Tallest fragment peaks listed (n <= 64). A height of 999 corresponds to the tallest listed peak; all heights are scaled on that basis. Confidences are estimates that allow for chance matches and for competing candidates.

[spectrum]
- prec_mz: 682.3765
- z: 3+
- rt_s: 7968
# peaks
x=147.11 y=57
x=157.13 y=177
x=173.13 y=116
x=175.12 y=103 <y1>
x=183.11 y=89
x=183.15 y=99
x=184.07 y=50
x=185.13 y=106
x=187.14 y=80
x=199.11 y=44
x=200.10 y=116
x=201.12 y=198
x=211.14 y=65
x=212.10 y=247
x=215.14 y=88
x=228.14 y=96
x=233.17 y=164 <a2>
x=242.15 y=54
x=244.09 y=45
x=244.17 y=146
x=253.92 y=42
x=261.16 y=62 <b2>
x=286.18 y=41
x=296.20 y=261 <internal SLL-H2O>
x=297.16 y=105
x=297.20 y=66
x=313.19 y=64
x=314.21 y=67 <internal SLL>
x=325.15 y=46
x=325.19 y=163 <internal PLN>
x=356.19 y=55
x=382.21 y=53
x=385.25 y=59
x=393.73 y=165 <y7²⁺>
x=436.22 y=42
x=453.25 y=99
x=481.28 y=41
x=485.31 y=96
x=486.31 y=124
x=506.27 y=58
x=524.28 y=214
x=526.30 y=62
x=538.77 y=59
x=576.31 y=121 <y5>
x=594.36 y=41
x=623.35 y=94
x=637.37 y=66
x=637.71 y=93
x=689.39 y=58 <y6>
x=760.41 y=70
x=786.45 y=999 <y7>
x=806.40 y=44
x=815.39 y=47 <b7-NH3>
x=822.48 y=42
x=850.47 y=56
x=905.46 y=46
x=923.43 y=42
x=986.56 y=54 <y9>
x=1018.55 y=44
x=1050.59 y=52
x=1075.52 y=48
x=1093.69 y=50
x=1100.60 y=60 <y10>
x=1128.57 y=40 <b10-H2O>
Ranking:
* LFQENSLLNSLPLNSLSR	90%
Modifications: none
Molecular formula: C90H149N25O29
Calculated monoisotopic mass: 2044.0953 Da
Error: +6.0 ppm
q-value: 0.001
Species: Mus musculus
Order taken from the database: L1-F2, Q3-L8, S10-L11, N14-S17

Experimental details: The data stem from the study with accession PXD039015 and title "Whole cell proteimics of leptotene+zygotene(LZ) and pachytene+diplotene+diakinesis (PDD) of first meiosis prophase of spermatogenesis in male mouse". The material is from Mus musculus. The digest was prepared with trypsin. Instrument used: Q Exactive Plus. Fragmentation used: HCD.